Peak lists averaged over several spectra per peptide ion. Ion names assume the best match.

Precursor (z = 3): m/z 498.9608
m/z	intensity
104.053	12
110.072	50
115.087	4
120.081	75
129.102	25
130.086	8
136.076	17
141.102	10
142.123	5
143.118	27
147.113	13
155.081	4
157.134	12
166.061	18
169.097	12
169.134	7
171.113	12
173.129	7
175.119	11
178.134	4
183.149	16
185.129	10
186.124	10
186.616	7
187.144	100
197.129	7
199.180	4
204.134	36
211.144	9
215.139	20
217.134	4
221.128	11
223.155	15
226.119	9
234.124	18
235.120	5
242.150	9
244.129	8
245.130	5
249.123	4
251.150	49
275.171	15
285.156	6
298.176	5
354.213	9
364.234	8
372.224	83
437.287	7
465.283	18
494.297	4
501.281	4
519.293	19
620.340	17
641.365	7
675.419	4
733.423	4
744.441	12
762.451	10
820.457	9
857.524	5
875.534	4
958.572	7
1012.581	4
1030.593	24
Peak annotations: {"110.072": "H immonium", "120.081": "F immonium", "129.102": "y1-18", "130.086": "y1-17", "141.102": "internal PA-28", "147.113": "y1", "169.097": "internal PA", "183.149": "internal PL-28", "186.124": "y2-18", "186.616": "y4^2", "187.144": "a2", "197.129": "b2-18", "204.134": "y2", "211.144": "internal PL", "215.139": "b2", "217.134": "internal FP-28", "221.128": "internal TF-28", "223.155": "internal LH-28", "226.119": "internal PAG", "235.120": "internal HP", "245.130": "internal FP", "249.123": "internal TF", "251.150": "internal LH", "275.171": "y3", "298.176": "internal PLS", "354.213": "y4-18", "364.234": "internal LLH", "372.224": "y4", "437.287": "a4", "465.283": "b4", "519.293": "y5", "620.340": "y6", "675.419": "b6", "733.423": "y7", "744.441": "b7-18", "762.451": "b7", "820.457": "y8", "857.524": "b8-18", "875.534": "b8", "958.572": "b9-18", "1012.581": "y10-18", "1030.593": "y10"}
Best match: TLLHPLSLTFPAGK
Probability: 0.99
PTMs: none; Explained intensity: 79%; Bonds covered: 10 of 13; From protein: Iron(3+)-hydroxamate import ATP-binding protein FhuC (fhuC, P07821); Location: 25-38; Species: Escherichia coli

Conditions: The sample derives from Escherichia coli. Precursors were fragmented using HCD.